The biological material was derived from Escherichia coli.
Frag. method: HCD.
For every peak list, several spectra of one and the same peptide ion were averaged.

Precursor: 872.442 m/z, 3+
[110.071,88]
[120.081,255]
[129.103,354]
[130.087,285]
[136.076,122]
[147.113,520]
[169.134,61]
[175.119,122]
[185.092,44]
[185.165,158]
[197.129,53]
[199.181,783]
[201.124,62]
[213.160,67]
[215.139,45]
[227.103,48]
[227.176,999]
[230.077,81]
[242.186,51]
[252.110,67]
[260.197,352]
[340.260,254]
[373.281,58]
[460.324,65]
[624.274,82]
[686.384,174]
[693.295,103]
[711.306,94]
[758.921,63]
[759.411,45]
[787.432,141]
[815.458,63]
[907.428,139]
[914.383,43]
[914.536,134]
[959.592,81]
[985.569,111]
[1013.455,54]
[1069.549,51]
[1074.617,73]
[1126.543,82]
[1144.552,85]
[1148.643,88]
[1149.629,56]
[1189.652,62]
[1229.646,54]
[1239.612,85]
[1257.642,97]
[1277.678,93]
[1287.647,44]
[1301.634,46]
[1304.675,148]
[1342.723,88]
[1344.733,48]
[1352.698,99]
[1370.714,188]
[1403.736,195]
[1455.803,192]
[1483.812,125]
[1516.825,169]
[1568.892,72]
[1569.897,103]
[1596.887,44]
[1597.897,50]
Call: NHDTGVSPVFAGGVEYAI[Methyl]TPEIATR
How sure: 0.99
Other contenders: none in contention
Modifications: methylation on I18
Explained intensity: 22%
Cleavages seen: 11 of 24
Source protein: Outer membrane protein A (ompA, P0A910)
Position in protein: 135-159
Residues the ladder does not order: N1-H2, D3-V6, P8-V9, F10-V14, P20-T24
Interpreted peaks: y1 175.119, y6 686.384, y7 787.432, y8 914.536, y9 985.569, y10 1148.643, y11 1277.678, b2 252.110, b6 624.274, b7 711.306, b9 907.428, b7-H2O 693.295, b22-NH3 2+ 1126.543, immonium H 110.071, immonium F 120.081, immonium Y 136.076, y10 isotope 1149.629